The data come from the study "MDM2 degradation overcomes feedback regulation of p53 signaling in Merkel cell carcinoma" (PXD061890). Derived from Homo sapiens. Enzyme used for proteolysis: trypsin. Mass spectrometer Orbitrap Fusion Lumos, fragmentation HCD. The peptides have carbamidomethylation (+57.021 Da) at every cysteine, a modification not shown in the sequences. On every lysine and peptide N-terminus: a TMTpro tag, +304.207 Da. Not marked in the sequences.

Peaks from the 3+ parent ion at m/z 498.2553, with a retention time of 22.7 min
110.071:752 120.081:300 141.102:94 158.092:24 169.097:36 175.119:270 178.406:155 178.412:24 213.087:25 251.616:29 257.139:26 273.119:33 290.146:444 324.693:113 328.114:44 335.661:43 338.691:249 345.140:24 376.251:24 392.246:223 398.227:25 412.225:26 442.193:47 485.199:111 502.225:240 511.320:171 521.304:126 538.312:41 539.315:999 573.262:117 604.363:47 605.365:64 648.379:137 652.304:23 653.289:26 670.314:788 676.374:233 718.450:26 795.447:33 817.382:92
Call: SFHFPAPDDR (0.99)
Calculated monoisotopic mass: 1491.7431 Da; Error: +0.6 ppm; Bond coverage: 8 of 9; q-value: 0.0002; From protein: Insulin-like growth factor-binding protein-like 1 (IGFBPL1, Q8WX77); Position in protein: 268-277
What each peak is:
Imm-H	110.071
Imm-F	120.081
internal-PA-CO	141.102
y1-NH3+	158.092
internal-PA	169.097
y1+	175.119
internal-PD	213.087
y4++	251.616
y2-NH3+	273.119
y2+	290.146
internal-PDD	328.114
y6++	335.661
b3++	338.691
b1+	392.246
b4++	412.225
y4-NH3+	485.199
y4+	502.225
a2+	511.320
b2-H2O+	521.304
b2+	539.315
y5+	573.262
a3+	648.379
y6-H2O+	652.304
y6-NH3+	653.289
y6+	670.314
b3+	676.374
y7+	817.382